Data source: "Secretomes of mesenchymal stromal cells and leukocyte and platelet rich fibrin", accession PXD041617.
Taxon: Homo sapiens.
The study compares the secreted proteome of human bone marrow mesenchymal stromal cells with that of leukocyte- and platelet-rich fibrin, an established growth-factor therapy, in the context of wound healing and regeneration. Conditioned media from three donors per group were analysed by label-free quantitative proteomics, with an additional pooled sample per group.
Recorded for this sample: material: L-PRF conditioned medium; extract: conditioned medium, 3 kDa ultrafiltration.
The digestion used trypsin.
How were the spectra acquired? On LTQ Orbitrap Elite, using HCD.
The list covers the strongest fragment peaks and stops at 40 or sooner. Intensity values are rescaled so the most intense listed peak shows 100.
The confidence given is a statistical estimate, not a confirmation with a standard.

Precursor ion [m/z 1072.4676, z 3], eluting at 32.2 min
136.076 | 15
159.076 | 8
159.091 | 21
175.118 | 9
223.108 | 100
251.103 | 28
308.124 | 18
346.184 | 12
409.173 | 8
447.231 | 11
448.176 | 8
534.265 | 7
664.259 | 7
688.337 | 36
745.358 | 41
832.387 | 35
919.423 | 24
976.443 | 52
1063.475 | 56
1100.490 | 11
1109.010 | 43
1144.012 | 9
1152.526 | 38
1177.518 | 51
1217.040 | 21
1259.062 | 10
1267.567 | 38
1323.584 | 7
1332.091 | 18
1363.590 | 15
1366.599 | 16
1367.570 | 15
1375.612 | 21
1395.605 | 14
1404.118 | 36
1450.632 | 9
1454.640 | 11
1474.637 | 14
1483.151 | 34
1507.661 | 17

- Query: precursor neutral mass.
  In daltons, 3214.381, from (m/z − 1.00728) × 3.

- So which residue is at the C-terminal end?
  Residue: arginine (R).

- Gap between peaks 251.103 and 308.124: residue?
  For a gap of 57.021, the match is glycine (G), with residue mass 57.021.

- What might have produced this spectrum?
  SYGTGSETESPRNPSSAGSWNSGSSGPGSTGNR - high, 99%

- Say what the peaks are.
  136.076 -> imm(Y) | 159.076 -> internal-GT | 159.091 -> imm(W) | 175.118 -> y1 | 223.108 -> a2 | 251.103 -> b2 | 308.124 -> b3 | 346.184 -> y3 | 409.173 -> b4 | 447.231 -> y4 | 534.265 -> y5 | 664.259 -> b7-H2O | 688.337 -> y7 | 745.358 -> y8 | 832.387 -> y9 | 919.423 -> y10 | 976.443 -> y11 | 1063.475 -> y12 | 1100.490 -> y23-NH3++ | 1109.010 -> y23++ | 1144.012 -> y24-NH3++ | 1152.526 -> y24++ | 1177.518 -> y13 | 1217.040 -> y25++ | 1259.062 -> y26-NH3++ | 1267.567 -> y26++ | 1323.584 -> y27-NH3++ | 1332.091 -> y27++ | 1363.590 -> y14 | 1366.599 -> b13 | 1375.612 -> y28++ | 1395.605 -> y29-NH3++ | 1404.118 -> y29++ | 1450.632 -> y15 | 1454.640 -> y30++ | 1474.637 -> y31-NH3++ | 1483.151 -> y31++ | 1507.661 -> y16

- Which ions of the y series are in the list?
  y1, y3, y4, y5, y7, y8, y9, y10, y11, y12, y13, y14, y15, y16, y23, y24, y25, y26, y27, y28, y29, y30 and y31.

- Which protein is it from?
  Fibrinogen alpha chain (FGA, P02671), residues 276 to 308.

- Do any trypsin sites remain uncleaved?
  Yes; the enzyme missed 1, after R12.